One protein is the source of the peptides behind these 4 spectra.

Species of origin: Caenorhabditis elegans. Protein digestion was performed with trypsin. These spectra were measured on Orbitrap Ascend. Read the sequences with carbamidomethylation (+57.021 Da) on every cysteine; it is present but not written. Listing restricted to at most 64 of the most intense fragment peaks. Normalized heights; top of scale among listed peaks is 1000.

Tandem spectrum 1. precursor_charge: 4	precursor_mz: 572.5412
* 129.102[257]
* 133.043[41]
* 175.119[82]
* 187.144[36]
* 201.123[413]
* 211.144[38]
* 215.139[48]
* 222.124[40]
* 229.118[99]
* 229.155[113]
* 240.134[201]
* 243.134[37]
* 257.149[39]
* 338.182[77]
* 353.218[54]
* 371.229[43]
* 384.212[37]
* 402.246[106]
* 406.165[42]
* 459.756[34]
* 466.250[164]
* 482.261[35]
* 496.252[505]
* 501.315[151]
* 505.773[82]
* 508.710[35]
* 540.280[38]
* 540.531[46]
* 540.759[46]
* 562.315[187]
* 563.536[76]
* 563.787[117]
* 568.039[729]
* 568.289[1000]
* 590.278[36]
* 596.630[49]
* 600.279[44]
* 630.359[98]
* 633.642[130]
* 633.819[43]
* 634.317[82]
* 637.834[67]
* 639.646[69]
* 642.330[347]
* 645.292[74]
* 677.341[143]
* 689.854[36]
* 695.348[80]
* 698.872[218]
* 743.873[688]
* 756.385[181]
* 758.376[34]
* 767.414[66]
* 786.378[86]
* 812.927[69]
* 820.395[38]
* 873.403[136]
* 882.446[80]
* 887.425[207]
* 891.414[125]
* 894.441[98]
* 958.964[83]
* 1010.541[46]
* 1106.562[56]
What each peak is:
p-NH3++++: 568.29
p-H2O++++: 568.04
LD-CO internal: 201.12
y10++: 642.33
y11++: 698.87
b2-H2O: 240.13
y9++: 562.32
y12++: 756.39
y11+++: 466.25
y4: 501.32
y16+++: 677.34
b7-H2O: 873.40
b7: 891.41
y3: 402.25
LD internal: 229.12
y5: 630.36
y14++: 894.44
y15++: 958.96
y8++: 505.77
y1: 175.12
y7: 882.45
b5-H2O: 645.29
y15+++: 639.65
y13++: 812.93
y6: 767.41
b3-H2O: 353.22
y14+++: 596.63
IE-CO internal: 215.14
y17++++ isotope: 540.53
y8: 1010.54
b3: 371.23
y10-NH3++: 633.82
IEM(diox) internal: 406.17
Imm-C(cam): 133.04
b13-H2O++: 820.40
y17++++: 540.28
y6++: 384.21
IE internal: 243.13
b4-H2O: 482.26
b6-H2O: 758.38
ID: EKIEM(diox)LDLCLKDHEVNIR - 90%

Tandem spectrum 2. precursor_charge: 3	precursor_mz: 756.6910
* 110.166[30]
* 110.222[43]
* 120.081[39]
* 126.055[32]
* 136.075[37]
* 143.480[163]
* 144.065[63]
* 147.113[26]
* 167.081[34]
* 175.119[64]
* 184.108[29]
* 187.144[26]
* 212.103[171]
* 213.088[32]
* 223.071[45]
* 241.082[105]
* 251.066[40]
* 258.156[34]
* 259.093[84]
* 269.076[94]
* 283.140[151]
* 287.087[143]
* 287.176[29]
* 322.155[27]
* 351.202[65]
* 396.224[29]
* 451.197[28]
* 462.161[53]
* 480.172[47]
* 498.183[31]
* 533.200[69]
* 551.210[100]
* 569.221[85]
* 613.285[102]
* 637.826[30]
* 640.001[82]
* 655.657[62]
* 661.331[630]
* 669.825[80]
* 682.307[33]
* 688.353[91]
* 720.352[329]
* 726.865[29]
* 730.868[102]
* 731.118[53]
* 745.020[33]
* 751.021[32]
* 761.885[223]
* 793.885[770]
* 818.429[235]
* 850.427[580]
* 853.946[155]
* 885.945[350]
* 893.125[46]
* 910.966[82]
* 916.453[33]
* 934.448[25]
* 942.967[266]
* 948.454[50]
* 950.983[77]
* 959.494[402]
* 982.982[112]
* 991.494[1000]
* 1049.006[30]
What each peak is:
y16++: 991.49
y12++: 793.89
y16+++: 661.33
y13++: 850.43
y16-CH4SO++: 959.49
y14++: 885.95
y11++: 720.35
y15++: 942.97
y13-CH4SO++: 818.43
y12-CH4SO++: 761.89
PN internal: 212.10
y14-CH4SO++: 853.95
PNA internal: 283.14
b2: 287.09
y16-NH3++: 982.98
y9++: 613.29
b5-H2O: 551.21
b2-H2O: 269.08
y11-CH4SO++: 688.35
b5: 569.22
a2: 259.09
y15-CH4SO++: 910.97
y10++: 669.83
y1: 175.12
a1: 144.07
b4-H2O: 480.17
Imm-F: 120.08
y2-CH4SO: 258.16
b6: 682.31
DP internal: 213.09
p-NH3+++: 751.02
b4: 498.18
y10-CH4SO++: 637.83
y17++: 1049.01
PNAL internal: 396.22
PN-CO internal: 184.11
y3: 451.20
y2: 322.16
y15-NH3++: 934.45
ID: (ac)-EDPNALFTLFNDRIEEM(ox)R - 85%

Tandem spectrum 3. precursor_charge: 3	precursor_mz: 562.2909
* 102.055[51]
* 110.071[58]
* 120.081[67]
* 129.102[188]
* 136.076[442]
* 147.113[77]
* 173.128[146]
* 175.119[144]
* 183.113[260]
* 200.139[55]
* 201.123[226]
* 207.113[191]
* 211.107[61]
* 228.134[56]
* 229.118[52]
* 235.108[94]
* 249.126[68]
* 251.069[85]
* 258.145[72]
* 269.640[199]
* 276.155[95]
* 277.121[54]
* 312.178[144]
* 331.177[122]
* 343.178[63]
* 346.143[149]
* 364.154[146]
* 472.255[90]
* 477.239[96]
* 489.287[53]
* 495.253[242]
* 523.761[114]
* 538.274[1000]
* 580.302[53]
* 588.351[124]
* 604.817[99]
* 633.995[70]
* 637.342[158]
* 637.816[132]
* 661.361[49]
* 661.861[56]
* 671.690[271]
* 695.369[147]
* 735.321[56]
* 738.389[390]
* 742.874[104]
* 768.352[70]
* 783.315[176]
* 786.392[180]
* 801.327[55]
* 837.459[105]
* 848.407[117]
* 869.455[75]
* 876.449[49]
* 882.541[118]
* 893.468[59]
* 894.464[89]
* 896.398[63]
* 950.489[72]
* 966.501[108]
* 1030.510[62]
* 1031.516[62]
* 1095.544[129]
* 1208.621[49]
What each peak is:
y4: 538.27
y6: 738.39
b2-H2O: 183.11
b2: 201.12
y4++: 269.64
y13++: 786.39
y5: 637.34
b3-H2O: 346.14
b3: 364.15
a2: 173.13
y2: 312.18
y1: 175.12
y9: 1095.54
b7: 848.41
y8: 966.50
y7: 837.46
y12++: 742.87
y10++: 604.82
b4: 477.24
SM(diox) internal: 251.07
M(diox)I-CO internal: 249.13
b9-H2O isotope: 1031.52
b9-H2O: 1030.51
EV-H2O internal: 211.11
Imm-H: 110.07
y11++ isotope: 661.86
M(diox)I internal: 277.12
EV internal: 229.12
Imm-E: 102.06
y10: 1208.62
y11++: 661.36
ID: LSM(diox)IIEEVTVPEHR - 90%

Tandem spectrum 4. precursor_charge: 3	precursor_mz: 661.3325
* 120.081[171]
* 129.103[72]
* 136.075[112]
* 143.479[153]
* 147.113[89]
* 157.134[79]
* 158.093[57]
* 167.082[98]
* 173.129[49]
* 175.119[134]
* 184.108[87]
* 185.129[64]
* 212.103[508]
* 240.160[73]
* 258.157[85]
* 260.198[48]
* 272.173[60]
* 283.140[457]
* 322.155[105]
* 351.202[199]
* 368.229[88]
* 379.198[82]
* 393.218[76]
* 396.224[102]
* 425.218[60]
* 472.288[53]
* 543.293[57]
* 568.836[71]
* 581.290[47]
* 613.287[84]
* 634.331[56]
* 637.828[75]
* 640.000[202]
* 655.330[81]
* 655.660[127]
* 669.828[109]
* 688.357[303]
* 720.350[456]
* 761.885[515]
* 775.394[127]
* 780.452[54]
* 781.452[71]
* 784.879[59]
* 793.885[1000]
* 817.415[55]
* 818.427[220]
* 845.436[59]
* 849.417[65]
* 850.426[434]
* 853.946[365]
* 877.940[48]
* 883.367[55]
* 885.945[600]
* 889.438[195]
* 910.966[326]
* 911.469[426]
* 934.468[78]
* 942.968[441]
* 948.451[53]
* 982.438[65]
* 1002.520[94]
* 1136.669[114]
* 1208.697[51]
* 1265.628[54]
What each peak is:
y12++: 793.89
y14++: 885.95
y12-CH4SO++: 761.89
b2: 212.10
b3: 283.14
y11++: 720.35
y15++: 942.97
y13++: 850.43
y15-CH4SO++ isotope: 911.47
y14-CH4SO++: 853.95
y15-CH4SO++: 910.97
y13-CH4SO++: 818.43
p-CH4SO+++: 640.00
Imm-F: 120.08
y1: 175.12
p-NH3+++: 655.66
y10++: 669.83
y2: 322.16
b4: 396.22
a4: 368.23
a2: 184.11
y2-CH4SO: 258.16
y9++: 613.29
b4-NH3: 379.20
p-H2O+++: 655.33
AL-CO internal: 157.13
y6-CH4SO++: 393.22
y10-CH4SO++: 637.83
y6: 849.42
AL internal: 185.13
y6++: 425.22
y12-H2O++: 784.88
y1-NH3: 158.09
b5: 543.29
y9-CH4SO++: 581.29
ID: PNALFTLFNDRIEEM(ox)R - 99%

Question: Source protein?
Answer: Condensin complex subunit capg-1 (capg-1, G5EFJ4).

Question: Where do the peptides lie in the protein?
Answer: LSMIIEEVTVPEHR (140-153), EKIEMLDLCLKDHEVNIR (339-356), EDPNALFTLFNDRIEEMR (626-643), PNALFTLFNDRIEEMR (628-643).

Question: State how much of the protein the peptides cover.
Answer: Residues covered: 50; residues in the protein: 1153; coverage: 4%.